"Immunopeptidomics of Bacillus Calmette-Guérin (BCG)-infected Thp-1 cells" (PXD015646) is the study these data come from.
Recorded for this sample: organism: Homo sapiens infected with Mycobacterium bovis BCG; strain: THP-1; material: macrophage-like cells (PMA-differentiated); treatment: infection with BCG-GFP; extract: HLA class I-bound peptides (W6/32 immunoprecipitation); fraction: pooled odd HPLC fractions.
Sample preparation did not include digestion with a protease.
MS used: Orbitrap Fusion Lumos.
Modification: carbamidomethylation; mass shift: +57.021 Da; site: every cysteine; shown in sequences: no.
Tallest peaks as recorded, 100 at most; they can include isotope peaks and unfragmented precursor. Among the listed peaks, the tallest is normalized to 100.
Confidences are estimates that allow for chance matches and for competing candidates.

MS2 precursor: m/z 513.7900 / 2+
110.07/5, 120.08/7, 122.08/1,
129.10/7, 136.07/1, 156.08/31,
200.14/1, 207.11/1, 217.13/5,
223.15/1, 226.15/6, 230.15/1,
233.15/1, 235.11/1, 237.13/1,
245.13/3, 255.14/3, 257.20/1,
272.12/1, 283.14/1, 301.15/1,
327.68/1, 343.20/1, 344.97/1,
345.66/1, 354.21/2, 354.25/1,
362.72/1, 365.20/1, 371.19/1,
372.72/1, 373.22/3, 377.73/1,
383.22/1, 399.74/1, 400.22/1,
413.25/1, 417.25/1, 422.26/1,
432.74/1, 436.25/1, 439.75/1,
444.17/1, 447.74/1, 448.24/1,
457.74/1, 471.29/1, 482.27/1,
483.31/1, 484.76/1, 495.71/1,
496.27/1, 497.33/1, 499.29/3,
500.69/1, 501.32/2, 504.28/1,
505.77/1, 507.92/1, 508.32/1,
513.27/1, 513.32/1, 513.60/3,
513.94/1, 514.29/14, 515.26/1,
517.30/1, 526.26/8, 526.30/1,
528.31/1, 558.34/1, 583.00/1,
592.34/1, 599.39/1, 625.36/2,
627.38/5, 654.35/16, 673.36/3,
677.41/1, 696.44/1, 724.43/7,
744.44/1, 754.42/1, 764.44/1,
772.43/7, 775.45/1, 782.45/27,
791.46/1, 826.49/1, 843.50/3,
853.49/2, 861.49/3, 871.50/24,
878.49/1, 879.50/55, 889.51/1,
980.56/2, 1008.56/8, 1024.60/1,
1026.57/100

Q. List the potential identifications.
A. FPKKGDVVH
Conf.: 0.99

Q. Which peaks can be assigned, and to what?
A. 156.08: y1 | 255.14: y2 | 354.21: y3 | 526.26: y5 | 654.35: y6 | 327.68: y6 2+ | 782.45: y7 | 879.50: y8 | 245.13: b2 | 373.22: b3 | 501.32: b4 | 558.34: b5 | 673.36: b6 | 772.43: b7 | 871.50: b8 | 436.25: b8 2+ | 237.13: y2-H2O | 764.44: y7-H2O | 383.22: y7-NH3 2+ | 861.49: y8-H2O | 483.31: b4-H2O | 754.42: b7-H2O | 853.49: b8-H2O | 217.13: a2 | 744.44: a7 | 843.50: a8 | 1026.57: parent | 226.15: int(PK) | 257.20: int(KK) | 272.12: int(GDV) | 301.15: int(KGD) | 354.25: int(PKK) | 371.19: int(GDVV) | 400.22: int(KGDV) | 526.30: int(PKKGD) | 625.36: int(PKKGDV) | 110.07: Imm-H | 120.08: Imm-F

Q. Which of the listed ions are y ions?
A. y1, y2, y3, y5, y6, y7 and y8.

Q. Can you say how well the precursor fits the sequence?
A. We calculate m/z 513.7902, so the error is -0.4 ppm.